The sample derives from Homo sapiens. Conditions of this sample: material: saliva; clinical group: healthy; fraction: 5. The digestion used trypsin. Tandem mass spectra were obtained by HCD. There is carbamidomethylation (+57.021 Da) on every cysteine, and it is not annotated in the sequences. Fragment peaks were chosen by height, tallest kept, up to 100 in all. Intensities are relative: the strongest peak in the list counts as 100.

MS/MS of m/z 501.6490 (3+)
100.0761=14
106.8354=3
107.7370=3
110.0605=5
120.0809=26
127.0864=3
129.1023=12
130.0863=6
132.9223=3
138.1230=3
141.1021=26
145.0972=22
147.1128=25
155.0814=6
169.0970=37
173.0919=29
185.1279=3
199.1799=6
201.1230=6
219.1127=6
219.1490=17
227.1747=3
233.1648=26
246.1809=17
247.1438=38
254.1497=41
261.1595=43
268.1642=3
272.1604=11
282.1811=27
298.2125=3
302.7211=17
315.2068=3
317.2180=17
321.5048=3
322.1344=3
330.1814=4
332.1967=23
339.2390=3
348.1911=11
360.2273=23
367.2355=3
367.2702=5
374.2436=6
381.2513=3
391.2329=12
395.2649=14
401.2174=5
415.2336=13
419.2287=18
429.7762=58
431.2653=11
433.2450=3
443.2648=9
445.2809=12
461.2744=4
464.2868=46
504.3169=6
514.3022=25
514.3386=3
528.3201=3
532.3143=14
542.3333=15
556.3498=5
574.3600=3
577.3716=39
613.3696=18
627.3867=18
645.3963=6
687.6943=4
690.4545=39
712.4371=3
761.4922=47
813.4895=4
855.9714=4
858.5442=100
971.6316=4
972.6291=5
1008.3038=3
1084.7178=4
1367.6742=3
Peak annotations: 120.08 imm F, 129.10 y1-H2O, 130.09 y1-NH3, 141.10 internal PA-CO, 145.10 a2, 147.11 y1, 155.08 b2-H2O, 169.10 internal PA, 173.09 b2, 185.13 internal AL, 199.18 internal LL-CO, 201.12 internal TV, 219.11 internal FA, 219.15 internal VF-CO, 227.17 internal LL, 233.16 internal FL-CO, 246.18 y2, 247.14 internal VF, 254.15 b3-H2O, 261.16 internal FL, 272.16 b3, 282.18 internal LPA, 298.21 internal ALI, 317.22 y3, 330.18 internal TVF-H2O, 332.20 internal IFA, 348.19 internal TVF, 360.23 internal VFL, 374.24 internal FLL, 381.25 y7++, 391.23 a4, 395.26 internal LLPA, 401.22 b4-H2O, 419.23 b4, 429.78 y8++, 431.27 internal IFAV, 445.28 internal ALIF, 461.27 internal TVFL, 464.29 y4, 504.32 a5, 514.30 b5-H2O, 532.31 b5, 542.33 internal PALIF, 577.37 y5, 613.37 internal PALIFA, 627.39 b6-H2O, 645.40 b6, 690.45 y6, 761.49 y7, 813.49 b8, 858.54 y8, 971.63 y9, 972.63 y9 isotope, 1084.72 y10
Possible peptides:
1. ATVFLLPALIFAVK (confidence 99%)
Mods: none
Formula: C76H123N15O16
Calculated monoisotopic mass: 1501.9272 Da
Precursor error: -1.4 ppm
Share of listed intensity explained: 89%
Bonds covered: 12 of 13
Residues the ladder does not order: A1-T2